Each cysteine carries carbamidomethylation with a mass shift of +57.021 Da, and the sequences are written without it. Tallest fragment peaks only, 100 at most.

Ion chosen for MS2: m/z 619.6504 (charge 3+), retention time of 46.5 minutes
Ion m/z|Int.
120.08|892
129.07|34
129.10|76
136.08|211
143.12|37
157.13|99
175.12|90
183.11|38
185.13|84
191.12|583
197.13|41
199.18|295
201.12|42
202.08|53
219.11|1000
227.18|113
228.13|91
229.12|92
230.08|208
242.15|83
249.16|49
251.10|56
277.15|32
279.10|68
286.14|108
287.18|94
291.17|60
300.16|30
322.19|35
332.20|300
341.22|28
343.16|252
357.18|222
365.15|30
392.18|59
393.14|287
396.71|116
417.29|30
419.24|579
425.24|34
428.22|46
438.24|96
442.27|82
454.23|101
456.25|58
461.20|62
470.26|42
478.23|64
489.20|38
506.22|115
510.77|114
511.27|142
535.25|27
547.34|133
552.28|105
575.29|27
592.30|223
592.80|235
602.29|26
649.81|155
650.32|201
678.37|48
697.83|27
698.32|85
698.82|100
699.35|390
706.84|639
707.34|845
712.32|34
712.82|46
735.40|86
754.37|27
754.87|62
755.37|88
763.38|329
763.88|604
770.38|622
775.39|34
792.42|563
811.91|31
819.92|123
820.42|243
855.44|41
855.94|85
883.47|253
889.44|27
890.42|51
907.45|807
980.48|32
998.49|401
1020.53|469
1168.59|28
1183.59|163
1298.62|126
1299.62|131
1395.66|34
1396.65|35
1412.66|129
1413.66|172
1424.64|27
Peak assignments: 175.12 y_1+ +R, 322.19 y_2+ +F, 419.24 y_3+ +P, 547.34 y_4+ +K, 678.37 y_5+ +M, 735.40 y_6+ +G, 792.42 y_7+ +G, 396.71 y_7++, 907.45 y_8+ +D, 454.23 y_8++, 1020.53 y_9+ +L, 510.77 y_9++, 1183.59 y_10+ +Y, 592.30 y_10++, 1298.62 y_11+ +D, 649.81 y_11++, 1412.66 y_12+ +N, 706.84 y_12++, 763.38 y_13++ +I, 819.92 y_14++ +I, 855.44 y_15++ +A, 219.11 b_2+ +FA, 332.20 b_3+ +I, 775.39 y_7-NH3+, 889.44 y_8-H2O+, 890.42 y_8-NH3+, 697.83 y_12-H2O++, 698.32 y_12-NH3++, 754.37 y_13-H2O++, 754.87 y_13-NH3++, 191.12 a_2+, 157.13 AI-CO internal, 185.13 AI internal, 199.18 II-CO internal, 201.12 LD-CO internal, 202.08 ND-CO internal, 227.18 II internal, 228.13 IN internal, 229.12 LD internal, 230.08 ND internal, 249.16 YL-CO internal, 251.10 DY-CO internal, 277.15 YL internal, 279.10 DY internal, 286.14 LDG internal, 341.22 IIN internal, 343.16 IND internal, 392.18 DYL internal, 393.14 NDY internal, 456.25 IIND internal, 506.22 INDY internal, 120.08 F immonium, 136.08 Y immonium, 511.27 y_9++ isotope, 592.80 y_10++ isotope, 650.32 y_11++ isotope, 698.82 y_12-NH3++ isotope, 707.34 y_12++ isotope, 755.37 y_13-NH3++ isotope, 763.88 y_13++ isotope, 820.42 y_14++ isotope, 1299.62 y_11+ isotope, 1413.66 y_12+ isotope
Match: FAIINDYLDGGMKPFR (0.99)
Chemical formula: C86H129N21O23S
Mass error: +0.2 ppm
Explained intensity: 79%
Bond coverage: 15 of 15
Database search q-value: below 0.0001
Order not fixed by the main ion series: none
Looks chimeric with: AGLDLAFNFGSK [z=2] - 129.07 b_2+, 242.15 b_3+, 291.17 y_3+, 357.18 b_4+, 438.24 y_4+, 470.26 b_5+, 552.28 y_5+, 699.35 y_6+, 770.38 y_7+, 883.47 y_8+, 998.49 y_9+

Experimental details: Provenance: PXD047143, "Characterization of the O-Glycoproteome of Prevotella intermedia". Sample species: Prevotella intermedia ATCC 25611 = DSM 20706. Recorded for this sample: strain: ATCC 25611. The digestion used trypsin. Data were collected on Orbitrap Fusion Lumos.